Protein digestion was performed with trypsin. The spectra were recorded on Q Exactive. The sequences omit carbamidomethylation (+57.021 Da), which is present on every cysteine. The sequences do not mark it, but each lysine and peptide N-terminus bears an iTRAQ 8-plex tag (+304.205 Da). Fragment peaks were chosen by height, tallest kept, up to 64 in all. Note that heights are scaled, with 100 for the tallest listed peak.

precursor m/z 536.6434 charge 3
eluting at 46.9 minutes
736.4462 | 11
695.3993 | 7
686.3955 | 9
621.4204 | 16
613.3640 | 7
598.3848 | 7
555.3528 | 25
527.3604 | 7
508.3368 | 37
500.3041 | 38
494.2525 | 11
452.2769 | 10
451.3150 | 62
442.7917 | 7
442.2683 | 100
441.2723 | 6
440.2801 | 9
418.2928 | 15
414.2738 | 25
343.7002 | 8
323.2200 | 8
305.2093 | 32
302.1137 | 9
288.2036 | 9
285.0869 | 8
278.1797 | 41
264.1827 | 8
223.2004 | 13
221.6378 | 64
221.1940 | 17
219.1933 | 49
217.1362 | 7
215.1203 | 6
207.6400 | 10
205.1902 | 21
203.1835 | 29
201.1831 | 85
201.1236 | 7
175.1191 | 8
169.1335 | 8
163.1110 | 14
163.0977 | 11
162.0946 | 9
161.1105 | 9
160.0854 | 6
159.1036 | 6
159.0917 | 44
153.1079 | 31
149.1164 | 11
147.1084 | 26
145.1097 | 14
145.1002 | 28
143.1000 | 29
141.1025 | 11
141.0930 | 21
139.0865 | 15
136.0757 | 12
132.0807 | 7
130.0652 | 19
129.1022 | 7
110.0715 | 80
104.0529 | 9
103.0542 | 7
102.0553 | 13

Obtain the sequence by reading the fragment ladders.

Neutral mass 1606.908 Da (precursor m/z 536.6434, 3+).

y ions: C-terminus first, starting mass water plus a proton (19.018):
y1 451.3150: +432.2972 = K(+304.21)
y2 508.3368: +57.0218 = G
y3 621.4204: +113.0836 = L/I
y4 736.4462: +115.0258 = D
What remains between the final y ion and the whole peptide (MH+)? 871.47 = a stretch of undetermined residues

b series | from N-terminus | start H+ (1.007):
b1 442.2683: +441.2610 = H with the terminal +304.21
b2 555.3528: +113.0845 = L/I
b3 686.3955: +131.0427 = M

b 686.3955 plus y 736.4462 differs from the neutral mass plus two protons by 186.08 = W

Peptide matched to the spectrum: HLMWDLGK, computed mass 1606.911 Da. These steps cannot tell L from I.

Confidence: very strong
Ion assignments: 442.2683 -> b1 | 110.0715 -> Imm-H | 221.6378 -> b1++ | 451.3150 -> y1 | 159.0917 -> Imm-W | 278.1797 -> b2++ | 508.3368 -> y2 | 305.2093 -> tag ion | 414.2738 -> a1 | 555.3528 -> b2 | 621.4204 -> y3 | 494.2525 -> b5++ | 736.4462 -> y4 | 686.3955 -> b3 | 104.0529 -> Imm-M | 302.1137 -> int WD | 343.7002 -> b3++ | 527.3604 -> a2